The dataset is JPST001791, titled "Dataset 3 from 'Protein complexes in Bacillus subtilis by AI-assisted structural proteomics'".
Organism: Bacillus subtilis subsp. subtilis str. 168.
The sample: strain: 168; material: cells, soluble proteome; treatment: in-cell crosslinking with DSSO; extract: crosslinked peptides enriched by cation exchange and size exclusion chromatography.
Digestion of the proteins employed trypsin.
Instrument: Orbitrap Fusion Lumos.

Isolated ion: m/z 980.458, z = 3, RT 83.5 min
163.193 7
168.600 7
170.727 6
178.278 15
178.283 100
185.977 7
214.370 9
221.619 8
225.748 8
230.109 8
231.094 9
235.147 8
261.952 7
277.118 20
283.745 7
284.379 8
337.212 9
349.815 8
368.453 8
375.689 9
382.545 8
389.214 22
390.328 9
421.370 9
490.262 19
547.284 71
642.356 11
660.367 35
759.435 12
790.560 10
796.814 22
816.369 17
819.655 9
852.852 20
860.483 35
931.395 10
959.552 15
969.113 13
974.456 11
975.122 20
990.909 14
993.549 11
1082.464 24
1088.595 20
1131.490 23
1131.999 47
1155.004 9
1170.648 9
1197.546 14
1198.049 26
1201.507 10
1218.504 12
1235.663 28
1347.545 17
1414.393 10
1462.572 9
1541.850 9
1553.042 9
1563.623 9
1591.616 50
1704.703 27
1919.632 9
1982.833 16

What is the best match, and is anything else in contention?
(-17.03)-QLGHAYYDEASEDEIFEVTVIGTNQK
Confidence: 99%
Also possible: nothing close

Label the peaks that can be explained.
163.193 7 unassigned
168.600 7 unassigned
170.727 6 unassigned
178.278 15 unassigned
178.283 100 unassigned
185.977 7 unassigned
214.370 9 unassigned
221.619 8 unassigned
225.748 8 unassigned
230.109 8 unassigned
231.094 9 unassigned
235.147 8 unassigned
261.952 7 unassigned
277.118 20 internal-FE
283.745 7 unassigned
284.379 8 unassigned
337.212 9 unassigned
349.815 8 unassigned
368.453 8 unassigned
375.689 9 unassigned
382.545 8 unassigned
389.214 22 y3
390.328 9 unassigned
421.370 9 unassigned
490.262 19 y4
547.284 71 y5
642.356 11 y6-H2O
660.367 35 y6
759.435 12 y7
790.560 10 unassigned
796.814 22 unassigned
816.369 17 b7
819.655 9 unassigned
852.852 20 b15^2+
860.483 35 y8
931.395 10 b8
959.552 15 y9
969.113 13 unassigned
974.456 11 precursor-H2O^3+
975.122 20 unassigned
990.909 14 b17^2+
993.549 11 unassigned
1082.464 24 b19-NH3^2+
1088.595 20 y10
1131.490 23 unassigned
1131.999 47 b20-NH3^2+
1155.004 9 unassigned
1170.648 9 unassigned
1197.546 14 unassigned
1198.049 26 unassigned
1201.507 10 unassigned
1218.504 12 b11
1235.663 28 y11
1347.545 17 b12
1414.393 10 unassigned
1462.572 9 b13
1541.850 9 unassigned
1553.042 9 unassigned
1563.623 9 a14
1591.616 50 b14
1704.703 27 b15
1919.632 9 unassigned
1982.833 16 unassigned

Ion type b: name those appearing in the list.
b7, b8, b11, b12, b13, b14, b15 and b17.

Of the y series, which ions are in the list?
y3, y4, y5, y6, y7, y8, y9, y10 and y11.

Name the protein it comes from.
Cell division protein FtsA (ftsA, P28264), residues 258 to 283.

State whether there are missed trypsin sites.
The peptide contains none.